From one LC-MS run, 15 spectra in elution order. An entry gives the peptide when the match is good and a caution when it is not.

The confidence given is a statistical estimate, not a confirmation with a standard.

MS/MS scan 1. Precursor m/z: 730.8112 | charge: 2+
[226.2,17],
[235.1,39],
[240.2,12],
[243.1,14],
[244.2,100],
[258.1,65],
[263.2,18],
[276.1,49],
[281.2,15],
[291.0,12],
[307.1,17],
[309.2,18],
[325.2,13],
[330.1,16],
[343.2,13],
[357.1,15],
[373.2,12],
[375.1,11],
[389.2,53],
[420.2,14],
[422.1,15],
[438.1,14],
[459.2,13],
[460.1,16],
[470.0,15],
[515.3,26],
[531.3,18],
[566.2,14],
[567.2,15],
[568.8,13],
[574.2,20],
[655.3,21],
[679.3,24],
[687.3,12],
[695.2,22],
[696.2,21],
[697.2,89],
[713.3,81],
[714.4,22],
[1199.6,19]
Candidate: MMSDQEAASHEPK 90%
Ion assignments: 244.2 y2+; 373.2 y3+; 263.2 b2+; 226.2 y2-H2O+; 1199.6 b11-H2O+; 235.1 a2+

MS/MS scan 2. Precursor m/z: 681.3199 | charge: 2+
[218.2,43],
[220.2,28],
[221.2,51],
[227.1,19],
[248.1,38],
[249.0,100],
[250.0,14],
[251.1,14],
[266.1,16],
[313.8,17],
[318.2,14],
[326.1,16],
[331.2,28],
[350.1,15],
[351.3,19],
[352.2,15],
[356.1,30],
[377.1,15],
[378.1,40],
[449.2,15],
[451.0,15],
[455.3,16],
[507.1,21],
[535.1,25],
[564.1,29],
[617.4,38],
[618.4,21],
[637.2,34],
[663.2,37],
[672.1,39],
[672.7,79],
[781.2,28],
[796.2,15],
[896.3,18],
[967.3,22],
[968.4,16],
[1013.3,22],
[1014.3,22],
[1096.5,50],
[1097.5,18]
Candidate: QHEADYSAELAK 99%
Ion assignments: 218.2 y2+; 331.2 y3+; 781.2 y7+; 896.3 y8+; 967.3 y9+; 1096.5 y10+; 617.4 y11++; 266.1 b2+; 248.1 b2-H2O+; 249.0 b2-NH3+; 377.1 b3-H2O+; 378.1 b3-NH3+; 449.2 b4-NH3+; 564.1 b5-NH3+; 1013.3 b9-H2O+; 1014.3 b9-NH3+; 672.7 precursor-H2O++; 968.4 y9+ M+1; 1097.5 y10+ M+1

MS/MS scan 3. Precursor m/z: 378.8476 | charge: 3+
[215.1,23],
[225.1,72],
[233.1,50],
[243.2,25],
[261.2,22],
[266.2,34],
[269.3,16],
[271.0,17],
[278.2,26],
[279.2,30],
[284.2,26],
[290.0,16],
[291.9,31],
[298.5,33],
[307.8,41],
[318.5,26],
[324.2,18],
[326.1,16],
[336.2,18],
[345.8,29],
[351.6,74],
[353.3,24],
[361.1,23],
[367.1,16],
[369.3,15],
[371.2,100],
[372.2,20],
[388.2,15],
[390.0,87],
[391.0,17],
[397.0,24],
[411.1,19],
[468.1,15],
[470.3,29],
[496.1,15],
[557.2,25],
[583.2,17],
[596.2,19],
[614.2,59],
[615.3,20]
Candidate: EMM(+15.99)LGSVSHK 80%; else EM(+15.99)MLGSVSHK 15%
Ion assignments for the leading candidate: 284.2 y2+; 371.2 y3+; 470.3 y4+; 557.2 y5+; 279.2 y5++; 614.2 y6+; 307.8 y6++; 390.0 b3-H2O+; 233.1 a2+; 261.2 b2+ or b4++; 372.2 y3+ M+1; 391.0 b3-H2O+ M+1; 615.3 y6+ M+1

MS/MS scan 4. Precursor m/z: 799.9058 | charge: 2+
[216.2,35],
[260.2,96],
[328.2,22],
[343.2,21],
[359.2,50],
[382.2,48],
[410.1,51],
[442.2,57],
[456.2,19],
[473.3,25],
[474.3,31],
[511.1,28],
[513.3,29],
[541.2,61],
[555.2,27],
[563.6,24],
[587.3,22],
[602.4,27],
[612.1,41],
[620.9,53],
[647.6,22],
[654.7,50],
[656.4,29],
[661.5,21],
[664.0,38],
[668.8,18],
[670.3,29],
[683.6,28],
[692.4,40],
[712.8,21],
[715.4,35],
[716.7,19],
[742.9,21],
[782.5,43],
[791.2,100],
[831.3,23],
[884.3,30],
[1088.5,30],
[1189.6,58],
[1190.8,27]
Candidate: NTGHTEEDKLDVLK 99%
Ion assignments: 260.2 y2+; 359.2 y3+; 474.3 y4+; 587.3 y5+; 715.4 y6+; 1088.5 y9+; 1189.6 y10+; 664.0 y11++; 692.4 y12++; 742.9 y13++; 216.2 b2+; 410.1 b4+; 511.1 b5+; 884.3 b8+; 620.9 b11++; 670.3 b12++; 456.2 y4-H2O+; 382.2 a4+; 791.2 precursor-H2O++; 1190.8 y10+ M+1

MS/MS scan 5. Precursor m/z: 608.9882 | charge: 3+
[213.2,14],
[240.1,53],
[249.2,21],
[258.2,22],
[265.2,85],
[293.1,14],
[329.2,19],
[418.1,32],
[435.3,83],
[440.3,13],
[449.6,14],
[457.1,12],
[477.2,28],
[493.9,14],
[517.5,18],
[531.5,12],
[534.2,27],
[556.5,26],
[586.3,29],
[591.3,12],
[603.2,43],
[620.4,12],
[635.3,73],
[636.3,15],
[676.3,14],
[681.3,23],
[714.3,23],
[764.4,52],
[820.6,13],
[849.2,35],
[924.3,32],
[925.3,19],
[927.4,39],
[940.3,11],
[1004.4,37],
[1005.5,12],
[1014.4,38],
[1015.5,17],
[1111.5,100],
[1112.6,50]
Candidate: KGSLAEKPSYETVPYR 99%
Ion assignments: 435.3 y3+; 534.2 y4+; 635.3 y5+; 764.4 y6+; 927.4 y7+; 1014.4 y8+; 1111.5 y9+; 556.5 y9++; 620.4 y10++; 820.6 y14++; 849.2 y15++; 586.3 b6+; 714.3 b7+; 449.6 b9++; 531.5 b10++; 418.1 y3-NH3+; 440.3 b5-NH3+; 457.1 b5+ or y11+++; 676.3 y11-NH3++ or y11-H2O++; 603.2 precursor-H2O+++; 636.3 y5+ M+1; 1015.5 y8+ M+1; 1112.6 y9+ M+1

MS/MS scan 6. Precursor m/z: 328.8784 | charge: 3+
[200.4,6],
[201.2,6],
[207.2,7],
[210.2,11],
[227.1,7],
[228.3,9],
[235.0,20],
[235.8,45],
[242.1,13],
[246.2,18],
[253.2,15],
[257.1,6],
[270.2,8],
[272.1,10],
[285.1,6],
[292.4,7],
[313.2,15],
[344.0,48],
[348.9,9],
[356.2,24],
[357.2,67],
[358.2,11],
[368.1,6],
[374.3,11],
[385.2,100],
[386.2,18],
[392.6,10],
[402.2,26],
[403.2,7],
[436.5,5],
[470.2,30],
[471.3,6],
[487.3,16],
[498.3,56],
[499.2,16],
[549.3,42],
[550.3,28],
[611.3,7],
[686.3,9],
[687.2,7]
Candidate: LRDILQVK 99%
Ion assignments: 246.2 y2+; 374.3 y3+; 487.3 y4+; 436.5 y7++; 270.2 b2+; 385.2 b3+; 498.3 b4+; 611.3 b5+; 228.3 y2-H2O+; 356.2 y3-H2O+; 253.2 b2-NH3+; 368.1 b3-NH3+; 242.1 a2+; 357.2 a3+; 386.2 b3+ M+1; 499.2 b4+ M+1

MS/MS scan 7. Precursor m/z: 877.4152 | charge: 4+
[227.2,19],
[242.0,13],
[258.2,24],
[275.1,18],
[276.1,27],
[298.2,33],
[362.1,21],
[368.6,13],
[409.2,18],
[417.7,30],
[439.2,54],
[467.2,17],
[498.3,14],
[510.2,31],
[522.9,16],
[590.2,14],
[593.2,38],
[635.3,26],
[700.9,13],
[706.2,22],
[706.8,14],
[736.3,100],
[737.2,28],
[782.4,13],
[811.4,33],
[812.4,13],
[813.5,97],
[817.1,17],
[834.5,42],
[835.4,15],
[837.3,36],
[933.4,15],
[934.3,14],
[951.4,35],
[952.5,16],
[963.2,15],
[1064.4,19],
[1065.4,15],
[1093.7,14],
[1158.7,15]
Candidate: KLGGAAHAQPIKLDYC(+57.02)SNC(+57.02)NDELNTPEAYEK 99%
Ion assignments: 276.1 y2+; 439.2 y3+; 510.2 y4+; 736.3 y6+; 368.6 y6++; 837.3 y7+; 951.4 y8+; 1064.4 y9+; 242.0 b2+; 498.3 b6+; 635.3 b7+; 834.5 b9+; 417.7 b9++; 522.9 b11++; 700.9 b14++; 782.4 b15++; 258.2 y2-H2O+; 933.4 y8-H2O+; 963.2 b18++ or y16-H2O++; 737.2 y6+ M+1; 835.4 b9+ M+1; 952.5 y8+ M+1; 1065.4 y9+ M+1

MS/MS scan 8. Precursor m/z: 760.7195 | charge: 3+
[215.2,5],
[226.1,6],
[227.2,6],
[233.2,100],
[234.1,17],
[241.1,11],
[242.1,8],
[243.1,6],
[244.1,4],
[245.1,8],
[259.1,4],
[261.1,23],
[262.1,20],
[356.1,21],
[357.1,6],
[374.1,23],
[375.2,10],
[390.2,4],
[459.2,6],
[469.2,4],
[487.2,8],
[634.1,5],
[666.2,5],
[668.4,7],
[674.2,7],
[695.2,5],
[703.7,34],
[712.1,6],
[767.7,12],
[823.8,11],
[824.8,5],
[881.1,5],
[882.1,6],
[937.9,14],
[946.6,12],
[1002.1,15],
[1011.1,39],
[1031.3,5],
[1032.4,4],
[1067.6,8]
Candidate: FIEEDLKPEIERDYQIDK 99%
Ion assignments: 666.2 y5+; 703.7 y11++; 767.7 y12++; 823.8 y13++; 261.1 b2+; 390.2 b3+; 374.1 b6++; 245.1 y2-NH3+; 233.2 a2+

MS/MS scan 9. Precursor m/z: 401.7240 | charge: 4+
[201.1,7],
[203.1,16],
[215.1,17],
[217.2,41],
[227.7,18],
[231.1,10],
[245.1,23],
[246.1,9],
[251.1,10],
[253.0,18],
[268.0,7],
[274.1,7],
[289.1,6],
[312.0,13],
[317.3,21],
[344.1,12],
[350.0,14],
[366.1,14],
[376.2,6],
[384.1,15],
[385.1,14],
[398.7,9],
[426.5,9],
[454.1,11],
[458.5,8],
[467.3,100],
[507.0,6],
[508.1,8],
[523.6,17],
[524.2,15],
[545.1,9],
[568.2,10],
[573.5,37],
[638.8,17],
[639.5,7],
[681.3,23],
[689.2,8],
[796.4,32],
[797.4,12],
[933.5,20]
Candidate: TILMVIHDLNHAAR 99%
Ion assignments: 317.3 y3+; 454.1 y4+; 227.7 y4++; 568.2 y5+; 681.3 y6+; 796.4 y7+; 398.7 y7++; 933.5 y8+; 467.3 y8++; 312.0 y8+++; 523.6 y9++; 573.5 y10++; 638.8 y11++; 426.5 y11+++; 215.1 b2+; 797.4 y7+ M+1

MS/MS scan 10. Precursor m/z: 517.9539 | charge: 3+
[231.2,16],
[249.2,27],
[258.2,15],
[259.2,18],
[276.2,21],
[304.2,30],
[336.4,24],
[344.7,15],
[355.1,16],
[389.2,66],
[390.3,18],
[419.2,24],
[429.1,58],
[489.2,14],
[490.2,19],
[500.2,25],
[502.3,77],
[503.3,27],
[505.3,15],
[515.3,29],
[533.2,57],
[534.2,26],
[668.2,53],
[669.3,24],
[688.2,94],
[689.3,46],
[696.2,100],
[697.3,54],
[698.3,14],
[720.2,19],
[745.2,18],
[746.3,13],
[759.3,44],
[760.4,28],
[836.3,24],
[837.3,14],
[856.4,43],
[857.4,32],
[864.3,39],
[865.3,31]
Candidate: RFGATYPAWLITR 99%
Ion assignments: 276.2 y2+; 389.2 y3+; 502.3 y4+; 688.2 y5+; 344.7 y5++; 759.3 y6+; 856.4 y7+; 429.1 y7++; 304.2 b2+; 533.2 b5+; 696.2 b6+; 864.3 b8+; 515.3 b5-H2O+; 390.3 y3+ M+1; 503.3 y4+ M+1; 534.2 b5+ M+1; 697.3 b6+ M+1; 760.4 y6+ M+1

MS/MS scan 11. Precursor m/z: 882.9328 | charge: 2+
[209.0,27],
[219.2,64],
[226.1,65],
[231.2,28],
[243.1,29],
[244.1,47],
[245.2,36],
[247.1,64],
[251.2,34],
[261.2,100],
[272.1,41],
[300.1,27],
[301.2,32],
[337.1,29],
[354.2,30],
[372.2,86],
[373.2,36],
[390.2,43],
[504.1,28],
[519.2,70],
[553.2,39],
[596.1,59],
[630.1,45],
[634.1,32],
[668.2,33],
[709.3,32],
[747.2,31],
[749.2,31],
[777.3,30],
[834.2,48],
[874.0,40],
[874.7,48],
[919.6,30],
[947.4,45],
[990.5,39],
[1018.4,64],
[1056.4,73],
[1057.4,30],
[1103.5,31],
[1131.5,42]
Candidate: RDNLMFGLALDEENK 99%
Ion assignments: 261.2 y2+; 390.2 y3+; 519.2 y4+; 634.1 y5+; 747.2 y6+; 272.1 b2+; 630.1 b5+; 777.3 b6+; 834.2 b7+; 947.4 b8+; 1018.4 b9+; 1131.5 b10+; 243.1 y2-H2O+; 244.1 a2+; 874.0 precursor-H2O++

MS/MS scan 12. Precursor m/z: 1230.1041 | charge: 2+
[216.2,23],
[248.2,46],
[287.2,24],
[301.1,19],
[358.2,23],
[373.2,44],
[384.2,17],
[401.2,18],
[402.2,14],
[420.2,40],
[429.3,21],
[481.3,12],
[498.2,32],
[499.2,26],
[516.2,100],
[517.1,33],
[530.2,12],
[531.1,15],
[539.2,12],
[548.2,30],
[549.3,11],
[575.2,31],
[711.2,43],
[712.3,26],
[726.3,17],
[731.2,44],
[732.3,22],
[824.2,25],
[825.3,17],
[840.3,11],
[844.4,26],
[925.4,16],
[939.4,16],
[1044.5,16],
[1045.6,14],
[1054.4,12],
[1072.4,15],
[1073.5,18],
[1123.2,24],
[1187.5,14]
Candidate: SAQAASTSSYVQAYSIIGVSDPEK 90%
Ion assignments: 373.2 y3+; 575.2 y5+; 731.2 y7+; 844.4 y8+; 1044.5 y10+; 287.2 b3+; 358.2 b4+; 429.3 b5+; 516.2 b6+; 939.4 y9-H2O+; 498.2 b6-H2O+; 401.2 a5+; 517.1 b6+ M+1; 732.3 y7+ M+1

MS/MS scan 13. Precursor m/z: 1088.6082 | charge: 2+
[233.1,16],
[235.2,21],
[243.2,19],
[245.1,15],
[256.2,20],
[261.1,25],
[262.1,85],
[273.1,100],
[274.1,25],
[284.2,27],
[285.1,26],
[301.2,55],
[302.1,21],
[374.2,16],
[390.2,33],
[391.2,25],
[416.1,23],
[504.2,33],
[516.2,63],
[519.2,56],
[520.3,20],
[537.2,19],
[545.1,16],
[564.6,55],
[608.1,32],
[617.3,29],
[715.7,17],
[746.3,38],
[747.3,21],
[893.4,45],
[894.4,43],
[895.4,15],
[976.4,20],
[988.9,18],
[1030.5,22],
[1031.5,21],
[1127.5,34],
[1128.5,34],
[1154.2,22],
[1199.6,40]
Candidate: LFEFLAAGKPVVGTNLPSTSK 90%
Ion assignments: 519.2 y5+; 746.3 y7+; 1199.6 y12+; 261.1 b2+; 390.2 b3+; 537.2 b4+; 243.2 b2-H2O+; 233.1 a2+; 520.3 y5+ M+1; 747.3 y7+ M+1

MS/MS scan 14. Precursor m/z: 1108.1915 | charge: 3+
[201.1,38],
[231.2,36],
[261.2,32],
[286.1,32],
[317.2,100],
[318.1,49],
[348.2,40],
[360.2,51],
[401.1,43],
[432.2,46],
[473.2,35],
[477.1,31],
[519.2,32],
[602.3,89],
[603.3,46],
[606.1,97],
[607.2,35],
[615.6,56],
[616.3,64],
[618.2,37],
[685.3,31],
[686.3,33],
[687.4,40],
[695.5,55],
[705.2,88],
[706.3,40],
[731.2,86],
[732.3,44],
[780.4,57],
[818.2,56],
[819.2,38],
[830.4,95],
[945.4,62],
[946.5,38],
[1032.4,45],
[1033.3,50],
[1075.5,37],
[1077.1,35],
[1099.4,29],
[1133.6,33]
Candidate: SPYEEVLKEAQDLGFAEADPTSDVEGLDAAR 99%
Ion assignments: 317.2 y3+; 432.2 y4+; 602.3 y6+; 731.2 y7+; 830.4 y8+; 945.4 y9+; 1032.4 y10+; 1133.6 y11+; 348.2 b3+; 477.1 b4+; 606.1 b5+; 705.2 b6+; 818.2 b7+; 1075.5 b9+; 695.5 b12++; 780.4 b14++; 603.3 y6+ M+1; 607.2 b5+ M+1; 706.3 b6+ M+1; 732.3 y7+ M+1; 819.2 b7+ M+1

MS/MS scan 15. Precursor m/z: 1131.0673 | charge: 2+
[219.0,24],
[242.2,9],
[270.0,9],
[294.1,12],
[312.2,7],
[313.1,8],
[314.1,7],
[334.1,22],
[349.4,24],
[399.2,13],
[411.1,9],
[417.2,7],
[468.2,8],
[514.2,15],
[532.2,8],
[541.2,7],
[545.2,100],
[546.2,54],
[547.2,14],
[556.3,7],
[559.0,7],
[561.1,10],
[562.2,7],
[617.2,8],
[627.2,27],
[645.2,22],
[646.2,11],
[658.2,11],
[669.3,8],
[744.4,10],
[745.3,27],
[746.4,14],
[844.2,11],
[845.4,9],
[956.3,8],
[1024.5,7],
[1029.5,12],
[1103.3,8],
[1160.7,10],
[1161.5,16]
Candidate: M(+15.99)ADPTIVEEVMNAVSIPVMAK 99%
Ion assignments: 349.4 y3+; 545.2 y5+; 658.2 y6+; 745.3 y7+; 844.2 y8+; 1029.5 y10+; 1160.7 y11+; 219.0 b2+; 334.1 b3+; 532.2 b5+; 645.2 b6+; 744.4 b7+; 514.2 b5-H2O+; 627.2 b6-H2O+; 617.2 a6+; 646.2 b6+ M+1; 746.4 y7+ M+1

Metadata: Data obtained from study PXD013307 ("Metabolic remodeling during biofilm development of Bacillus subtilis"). Species sampled: Bacillus subtilis subsp. subtilis NCIB 3610 = ATCC 6051 = DSM 10. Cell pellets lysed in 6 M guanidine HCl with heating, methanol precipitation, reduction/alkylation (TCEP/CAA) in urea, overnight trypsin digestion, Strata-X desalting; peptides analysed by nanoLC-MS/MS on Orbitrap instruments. The sample: strain: NCIB 3610; material: pellicle biofilm cells; time: 28 h. Digestion: trypsin. Acquired with HCD fragmentation. Fragment tolerance: 0.5 m/z.